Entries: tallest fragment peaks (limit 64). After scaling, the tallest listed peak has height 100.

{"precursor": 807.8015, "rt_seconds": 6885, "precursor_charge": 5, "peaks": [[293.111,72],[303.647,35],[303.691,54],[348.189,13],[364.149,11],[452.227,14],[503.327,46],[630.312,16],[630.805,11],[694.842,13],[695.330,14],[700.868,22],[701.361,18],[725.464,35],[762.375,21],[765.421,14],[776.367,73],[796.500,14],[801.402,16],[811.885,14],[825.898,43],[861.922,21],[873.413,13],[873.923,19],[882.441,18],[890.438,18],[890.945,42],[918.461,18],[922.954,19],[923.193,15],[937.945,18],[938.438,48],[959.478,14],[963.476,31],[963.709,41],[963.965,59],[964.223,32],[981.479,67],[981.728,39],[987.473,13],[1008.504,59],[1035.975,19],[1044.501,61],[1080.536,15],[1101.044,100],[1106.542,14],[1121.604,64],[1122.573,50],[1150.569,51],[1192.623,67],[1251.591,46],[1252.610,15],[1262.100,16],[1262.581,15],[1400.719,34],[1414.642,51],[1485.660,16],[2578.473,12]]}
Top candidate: LAYEIQDFREGLYHVINVETEDAHALNEFDRLSK (0.90)
Modifications: none | Chemical formula: C180H272N48O58 | Share of listed intensity explained: 38% | Cleavages seen: 14 of 33 | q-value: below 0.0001 | Protein match: Small ribosomal subunit protein bS6 (rpsF, Q8DSD7) | Position in protein: 48-81 | Measured neutral mass: 4033.971 Da | Residues whose order the peaks leave open: L1-Y3, E4-Q6, D7-H14, T20-D22, A23-H24, N27-E28, F29-D30, R31-K34
Explained peaks: 1101.044 is y19++ | 1192.623 is y10+ | 1121.604 is y9+ | 1044.501 is y18++ | 1008.504 is y8+ | 1150.569 is y20++ | 1251.591 is b21-H2O++ | 503.327 is y4+ | 1400.719 is y12+ | 700.868 is y12++ | 1035.975 is y18-NH3++ | 937.945 is y16++ | 701.361 is b6-NH3+ | 765.421 is y6+ | 1106.542 is y28+++ | 987.473 is y17++ | 348.189 is b3+ | 873.413 is y15++ | 364.149 is internal-AYE

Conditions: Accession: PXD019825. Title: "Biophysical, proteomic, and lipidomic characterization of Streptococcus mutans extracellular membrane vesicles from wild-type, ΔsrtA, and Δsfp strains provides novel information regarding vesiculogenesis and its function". The material is from Streptococcus mutans serotype C. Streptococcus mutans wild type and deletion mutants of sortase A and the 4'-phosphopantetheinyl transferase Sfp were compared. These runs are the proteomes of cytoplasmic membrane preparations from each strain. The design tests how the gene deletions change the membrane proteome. Conditions of this sample: material: cytoplasmic membrane; medium: Terleckyj defined medium; genotype: wild type. The protease used was trypsin. These spectra were measured on Q Exactive HF.